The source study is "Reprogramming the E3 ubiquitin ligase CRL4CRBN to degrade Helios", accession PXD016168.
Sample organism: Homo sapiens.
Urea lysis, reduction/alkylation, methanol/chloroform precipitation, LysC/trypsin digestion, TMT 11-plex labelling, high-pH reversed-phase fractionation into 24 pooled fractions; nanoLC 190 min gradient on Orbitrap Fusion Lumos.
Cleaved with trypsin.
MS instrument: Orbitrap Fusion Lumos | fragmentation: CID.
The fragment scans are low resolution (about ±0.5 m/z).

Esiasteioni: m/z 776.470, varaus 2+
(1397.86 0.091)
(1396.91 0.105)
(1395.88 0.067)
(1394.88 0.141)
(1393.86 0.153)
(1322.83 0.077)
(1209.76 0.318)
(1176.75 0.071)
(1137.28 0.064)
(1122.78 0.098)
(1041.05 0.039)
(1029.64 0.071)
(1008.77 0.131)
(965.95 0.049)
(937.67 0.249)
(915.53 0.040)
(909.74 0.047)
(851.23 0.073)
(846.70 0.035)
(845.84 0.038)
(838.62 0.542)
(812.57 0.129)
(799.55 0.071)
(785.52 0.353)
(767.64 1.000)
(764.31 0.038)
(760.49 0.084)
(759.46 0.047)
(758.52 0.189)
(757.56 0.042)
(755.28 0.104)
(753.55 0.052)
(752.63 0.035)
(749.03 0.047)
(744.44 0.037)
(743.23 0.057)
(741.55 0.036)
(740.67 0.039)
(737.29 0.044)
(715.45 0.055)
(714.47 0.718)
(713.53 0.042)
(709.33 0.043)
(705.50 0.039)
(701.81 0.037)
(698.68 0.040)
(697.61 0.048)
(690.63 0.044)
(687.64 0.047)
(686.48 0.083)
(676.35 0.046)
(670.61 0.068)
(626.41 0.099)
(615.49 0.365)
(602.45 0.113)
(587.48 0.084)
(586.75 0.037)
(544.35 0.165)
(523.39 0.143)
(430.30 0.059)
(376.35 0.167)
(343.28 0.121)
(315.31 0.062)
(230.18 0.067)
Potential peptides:
  (tmt)-ISNAVAPFFK(tmt) (confidence 99%)
Modifications: a TMT 6/10/11-plex tag on the N-terminus and a TMT 6/10/11-plex tag on K10
Theoretical neutral mass: 1550.9226 Da
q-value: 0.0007
Organism: Homo sapiens
Order not shown by the fragments: none
Interpreted peaks:
(1397.86 0.091) = ?
(1396.91 0.105) = ?
(1395.88 0.067) = ?
(1394.88 0.141) = ?
(1393.86 0.153) = ?
(1322.83 0.077) = ?
(1209.76 0.318) = y9
(1176.75 0.071) = b9
(1137.28 0.064) = ?
(1122.78 0.098) = y8
(1041.05 0.039) = ?
(1029.64 0.071) = b8
(1008.77 0.131) = y7
(965.95 0.049) = ?
(937.67 0.249) = y6
(915.53 0.040) = ?
(909.74 0.047) = ?
(851.23 0.073) = ?
(846.70 0.035) = ?
(845.84 0.038) = ?
(838.62 0.542) = y5
(812.57 0.129) = ?
(799.55 0.071) = ?
(785.52 0.353) = b6
(767.64 1.000) = prec-18^2
(764.31 0.038) = ?
(760.49 0.084) = ?
(759.46 0.047) = ?
(758.52 0.189) = ?
(757.56 0.042) = a6
(755.28 0.104) = ?
(753.55 0.052) = ?
(752.63 0.035) = ?
(749.03 0.047) = ?
(744.44 0.037) = ?
(743.23 0.057) = ?
(741.55 0.036) = ?
(740.67 0.039) = ?
(737.29 0.044) = ?
(715.45 0.055) = b5 M+1
(714.47 0.718) = b5
(713.53 0.042) = ?
(709.33 0.043) = ?
(705.50 0.039) = ?
(701.81 0.037) = ?
(698.68 0.040) = ?
(697.61 0.048) = b5-17
(690.63 0.044) = ?
(687.64 0.047) = ?
(686.48 0.083) = a5
(676.35 0.046) = ?
(670.61 0.068) = y3
(626.41 0.099) = ?
(615.49 0.365) = b4
(602.45 0.113) = ?
(587.48 0.084) = a4
(586.75 0.037) = ?
(544.35 0.165) = b3
(523.39 0.143) = y2
(430.30 0.059) = b2
(376.35 0.167) = y1
(343.28 0.121) = b1
(315.31 0.062) = a1
(230.18 0.067) = ?